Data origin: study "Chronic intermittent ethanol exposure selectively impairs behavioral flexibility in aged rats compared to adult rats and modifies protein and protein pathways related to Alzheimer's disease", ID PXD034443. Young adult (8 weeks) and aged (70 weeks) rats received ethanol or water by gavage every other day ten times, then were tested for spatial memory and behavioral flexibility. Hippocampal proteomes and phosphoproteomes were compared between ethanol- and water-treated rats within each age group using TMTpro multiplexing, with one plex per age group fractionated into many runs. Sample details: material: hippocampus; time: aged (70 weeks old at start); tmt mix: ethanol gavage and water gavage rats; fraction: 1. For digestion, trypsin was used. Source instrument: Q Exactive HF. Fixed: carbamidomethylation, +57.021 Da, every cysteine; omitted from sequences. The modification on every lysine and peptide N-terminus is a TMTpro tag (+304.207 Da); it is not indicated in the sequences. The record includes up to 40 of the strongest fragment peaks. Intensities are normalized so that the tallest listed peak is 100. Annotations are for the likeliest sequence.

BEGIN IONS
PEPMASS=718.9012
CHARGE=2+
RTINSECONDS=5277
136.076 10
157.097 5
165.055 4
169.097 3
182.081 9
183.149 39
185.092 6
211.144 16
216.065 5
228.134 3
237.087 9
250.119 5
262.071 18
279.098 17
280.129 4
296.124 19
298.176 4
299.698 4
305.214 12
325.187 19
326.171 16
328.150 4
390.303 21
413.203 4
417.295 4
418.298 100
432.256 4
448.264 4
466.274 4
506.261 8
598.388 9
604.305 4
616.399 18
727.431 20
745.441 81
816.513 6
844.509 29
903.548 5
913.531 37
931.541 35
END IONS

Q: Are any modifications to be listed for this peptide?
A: No modifications to list.

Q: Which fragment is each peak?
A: y1 +Y at 182.081, y2 +N at 296.124, y4 +PI at 506.261, b1 +L at 418.298, b3 +PT at 616.399, b4 +E at 745.441, b5 +V at 844.509, b6 +S at 931.541, y2-NH3 at 279.098, b3-H2O at 598.388, b4-H2O at 727.431, b6-H2O at 913.531, a1 at 390.303, a5 at 816.513, a6 at 903.548, int SP-CO at 157.097, int PI-CO at 183.149, int SP at 185.092, int PI at 211.144, int IN at 228.134, int SPI at 298.176, int PIN at 325.187, int PTE at 328.150, int EVSP at 413.203, immonium Y at 136.076, tag ion at 305.214

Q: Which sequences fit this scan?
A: LPTEVSPINY
Reliability: 99%
Also possible: n/a

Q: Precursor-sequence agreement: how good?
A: Calculated m/z 718.9014 implies an error of -0.3 ppm.

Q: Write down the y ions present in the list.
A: y1, y2 and y4.